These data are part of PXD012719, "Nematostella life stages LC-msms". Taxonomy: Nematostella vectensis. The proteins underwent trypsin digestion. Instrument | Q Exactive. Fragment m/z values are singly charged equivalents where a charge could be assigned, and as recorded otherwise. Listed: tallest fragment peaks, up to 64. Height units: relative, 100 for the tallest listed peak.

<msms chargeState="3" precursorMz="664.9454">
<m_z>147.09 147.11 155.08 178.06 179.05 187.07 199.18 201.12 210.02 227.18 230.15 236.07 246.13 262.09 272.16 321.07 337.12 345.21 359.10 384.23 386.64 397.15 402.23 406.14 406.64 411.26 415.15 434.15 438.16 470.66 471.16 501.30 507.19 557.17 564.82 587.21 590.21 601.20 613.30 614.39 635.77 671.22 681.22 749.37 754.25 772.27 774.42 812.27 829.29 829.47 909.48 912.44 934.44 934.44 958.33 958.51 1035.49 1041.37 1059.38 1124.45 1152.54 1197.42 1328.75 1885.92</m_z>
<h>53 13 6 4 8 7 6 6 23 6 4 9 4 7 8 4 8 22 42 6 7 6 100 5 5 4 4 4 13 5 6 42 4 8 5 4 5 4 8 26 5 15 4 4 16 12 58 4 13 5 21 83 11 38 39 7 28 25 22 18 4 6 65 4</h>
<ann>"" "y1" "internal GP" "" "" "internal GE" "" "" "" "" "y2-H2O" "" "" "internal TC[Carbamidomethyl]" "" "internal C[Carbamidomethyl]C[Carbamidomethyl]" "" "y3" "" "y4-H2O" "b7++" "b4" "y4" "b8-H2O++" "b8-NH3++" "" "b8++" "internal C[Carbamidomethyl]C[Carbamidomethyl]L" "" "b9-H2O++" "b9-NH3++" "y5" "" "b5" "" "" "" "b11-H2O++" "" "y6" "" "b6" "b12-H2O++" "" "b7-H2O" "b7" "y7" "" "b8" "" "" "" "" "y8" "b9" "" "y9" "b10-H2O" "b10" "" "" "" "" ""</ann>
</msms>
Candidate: DGSHC[Carbamidomethyl]NTGETC[Carbamidomethyl]C[Carbamidomethyl]LVGPTK
Probability correct: 0.99
Modified residues: carbamidomethylation on C5, carbamidomethylation on C11 and carbamidomethylation on C12
Chemical formula: C77H125N25O31S3
Calculated mass: 1991.8135 Da
Mass error: +0.4 ppm
Intensity explained: 55%
Protein match: Granulins domain-containing protein (NEMVEDRAFT_v1g223674, A7T870)
Species: Nematostella vectensis